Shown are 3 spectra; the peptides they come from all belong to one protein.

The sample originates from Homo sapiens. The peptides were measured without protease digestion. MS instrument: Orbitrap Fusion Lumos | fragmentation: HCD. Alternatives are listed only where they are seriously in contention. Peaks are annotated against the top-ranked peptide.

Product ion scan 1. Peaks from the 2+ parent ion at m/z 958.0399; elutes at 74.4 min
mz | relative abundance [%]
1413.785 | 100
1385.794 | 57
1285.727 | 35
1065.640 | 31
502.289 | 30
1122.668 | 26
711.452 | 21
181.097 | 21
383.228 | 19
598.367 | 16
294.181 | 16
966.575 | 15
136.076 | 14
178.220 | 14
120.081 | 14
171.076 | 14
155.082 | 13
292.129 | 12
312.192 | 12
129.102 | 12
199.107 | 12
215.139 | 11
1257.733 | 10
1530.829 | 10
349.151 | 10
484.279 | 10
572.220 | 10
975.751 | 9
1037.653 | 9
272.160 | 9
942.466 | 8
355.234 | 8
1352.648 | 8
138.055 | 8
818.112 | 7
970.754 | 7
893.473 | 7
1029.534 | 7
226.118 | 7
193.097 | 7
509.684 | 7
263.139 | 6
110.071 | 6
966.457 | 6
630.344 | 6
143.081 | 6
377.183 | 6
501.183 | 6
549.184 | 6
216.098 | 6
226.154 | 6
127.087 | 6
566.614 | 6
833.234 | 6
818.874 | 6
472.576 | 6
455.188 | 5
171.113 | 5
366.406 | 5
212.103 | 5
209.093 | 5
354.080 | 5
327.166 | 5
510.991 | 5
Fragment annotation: 136.076 = imm Y; 171.113 = internal LG; 181.097 = internal PT-H2O; 199.107 = internal PT; 215.139 = internal TL; 226.118 = internal QP; 272.160 = b3; 292.129 = internal YQ; 294.181 = internal PTL-H2O; 312.192 = internal PTL; 327.166 = internal QPT; 349.151 = internal GYQ; 355.234 = internal ALLG; 383.228 = internal PTLA; 484.279 = y5-H2O; 502.289 = y5; 598.367 = b6; 630.344 = y6; 711.452 = b7; 966.575 = b10; 1037.653 = a11; 1065.640 = b11; 1122.668 = b12; 1257.733 = a13; 1285.727 = b13; 1385.794 = a14; 1413.785 = b14; 1530.829 = y15
Likeliest peptide: SALLGRIPSAVGYQPTLAT
ID confidence: firm, 98%

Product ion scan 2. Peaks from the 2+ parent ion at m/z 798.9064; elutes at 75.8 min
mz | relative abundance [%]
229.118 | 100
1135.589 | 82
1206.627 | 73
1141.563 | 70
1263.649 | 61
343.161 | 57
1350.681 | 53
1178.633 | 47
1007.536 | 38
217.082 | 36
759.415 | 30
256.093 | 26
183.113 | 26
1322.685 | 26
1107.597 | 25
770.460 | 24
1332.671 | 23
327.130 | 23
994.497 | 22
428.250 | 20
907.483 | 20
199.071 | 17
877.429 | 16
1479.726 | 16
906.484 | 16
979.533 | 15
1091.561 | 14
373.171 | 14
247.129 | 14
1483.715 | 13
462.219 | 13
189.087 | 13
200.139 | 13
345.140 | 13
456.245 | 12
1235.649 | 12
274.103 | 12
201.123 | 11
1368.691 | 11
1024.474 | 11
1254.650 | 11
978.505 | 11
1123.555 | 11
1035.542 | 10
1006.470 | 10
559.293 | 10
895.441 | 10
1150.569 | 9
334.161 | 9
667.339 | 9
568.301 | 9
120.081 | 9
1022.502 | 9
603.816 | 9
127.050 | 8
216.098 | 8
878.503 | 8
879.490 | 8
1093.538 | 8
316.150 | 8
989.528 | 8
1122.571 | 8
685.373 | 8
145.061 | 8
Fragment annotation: 120.081 = imm F; 127.050 = internal GS-H2O; 145.061 = internal GS; 189.087 = internal SE-CO; 199.071 = internal SE-H2O; 201.123 = a2; 216.098 = internal AGS; 217.082 = internal SE; 229.118 = b2; 247.129 = y2; 256.093 = internal GSE-H2O; 274.103 = internal GSE; 316.150 = y3-H2O; 334.161 = y3; 343.161 = b3; 345.140 = internal AGSE; 373.171 = y4-H2O; 428.250 = a4; 456.245 = b4; 462.219 = y5; 559.293 = b9-H2O^2; 568.301 = b9^2; 603.816 = b10^2; 759.415 = b6; 906.484 = b7; 979.533 = a8; 989.528 = b8-H2O; 994.497 = y9; 1007.536 = b8; 1107.597 = a9; 1123.555 = y10-H2O; 1135.589 = b9; 1141.563 = y10; 1178.633 = a10; 1206.627 = b10; 1235.649 = a11; 1254.650 = y11; 1263.649 = b11; 1322.685 = a12; 1332.671 = b12-H2O; 1350.681 = b12; 1368.691 = y12; 1479.726 = b13; 1483.715 = y13
Likeliest peptide: IDNIFRFTQAGSEV
ID confidence: firm, 99%

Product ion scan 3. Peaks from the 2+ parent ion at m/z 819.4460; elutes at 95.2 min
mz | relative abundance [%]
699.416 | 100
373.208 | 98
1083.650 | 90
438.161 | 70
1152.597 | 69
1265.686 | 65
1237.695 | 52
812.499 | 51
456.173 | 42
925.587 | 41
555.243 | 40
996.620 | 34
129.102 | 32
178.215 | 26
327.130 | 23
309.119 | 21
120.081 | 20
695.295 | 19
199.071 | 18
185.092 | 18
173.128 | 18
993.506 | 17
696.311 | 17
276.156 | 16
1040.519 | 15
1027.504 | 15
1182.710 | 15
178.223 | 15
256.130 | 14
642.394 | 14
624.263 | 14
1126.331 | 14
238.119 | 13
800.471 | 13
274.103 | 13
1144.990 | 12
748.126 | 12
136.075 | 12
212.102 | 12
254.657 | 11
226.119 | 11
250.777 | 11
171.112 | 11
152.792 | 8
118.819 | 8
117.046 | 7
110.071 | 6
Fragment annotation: 171.112 = y2-H2O; 185.092 = internal PS; 212.102 = a3; 238.119 = internal PSA-H2O; 256.130 = internal PSA; 274.103 = internal GSE; 276.156 = y3; 309.119 = b4-H2O; 327.130 = b4; 373.208 = y4; 438.161 = b5-H2O; 456.173 = b5; 555.243 = b6; 624.263 = b7-H2O; 642.394 = y6; 695.295 = b8-H2O; 699.416 = y7; 812.499 = y8; 925.587 = y9; 996.620 = y10; 1083.650 = y11; 1152.597 = b12; 1182.710 = y12; 1237.695 = a13; 1265.686 = b13
Likeliest peptide: (pyro)-QAGSEVSALLGRIPSAV
ID confidence: firm, 99%

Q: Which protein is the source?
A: ATP synthase F(1) complex subunit beta, mitochondrial (ATP5F1B, P06576).

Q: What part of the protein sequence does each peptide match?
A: IDNIFRFTQAGSEV (305-318), QAGSEVSALLGRIPSAV (313-329), SALLGRIPSAVGYQPTLAT (319-337).

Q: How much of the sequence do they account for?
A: 33/529 residues (6%).